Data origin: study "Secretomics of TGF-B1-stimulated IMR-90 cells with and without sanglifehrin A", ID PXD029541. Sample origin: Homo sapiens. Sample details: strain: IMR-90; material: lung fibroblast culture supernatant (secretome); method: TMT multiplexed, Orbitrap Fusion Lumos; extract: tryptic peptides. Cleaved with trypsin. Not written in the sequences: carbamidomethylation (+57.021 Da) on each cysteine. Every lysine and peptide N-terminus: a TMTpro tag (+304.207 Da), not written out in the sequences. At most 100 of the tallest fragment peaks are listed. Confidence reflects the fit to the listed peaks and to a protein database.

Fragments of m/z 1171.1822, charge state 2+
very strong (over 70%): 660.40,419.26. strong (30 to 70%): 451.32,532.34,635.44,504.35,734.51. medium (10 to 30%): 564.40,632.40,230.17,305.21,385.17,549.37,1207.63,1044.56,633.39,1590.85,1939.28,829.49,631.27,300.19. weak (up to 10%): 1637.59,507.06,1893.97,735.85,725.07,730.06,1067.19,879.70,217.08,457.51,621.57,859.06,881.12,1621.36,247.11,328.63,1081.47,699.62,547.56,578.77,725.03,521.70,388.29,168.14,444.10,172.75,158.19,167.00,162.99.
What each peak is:
451.32,y1 +K
564.40,y2 +I
635.44,y3 +A
734.51,y4 +V
419.26,b1 +N
532.34,b2 +L
660.40,b3 +Q
1044.56,b7
1207.63,b8 +Y
504.35,a2
632.40,a3
217.08,int. SE
300.19,int. VSL
385.17,int. PASE
305.21,cleaved tag
Suggested sequence: NLQPASEYTVSLVAIK - 99%
Elemental formula: C94[13C]14H179N21[15N]4O31 | Calculated mass: 2340.3550 Da | Precursor mass error: -2.2 ppm | Explained intensity: 60% | Protein: Fibronectin (FN1, P02751) | Position in protein: 1055-1070 | Species: Homo sapiens | Residues whose order the peaks leave open: P4-E7, T9-L12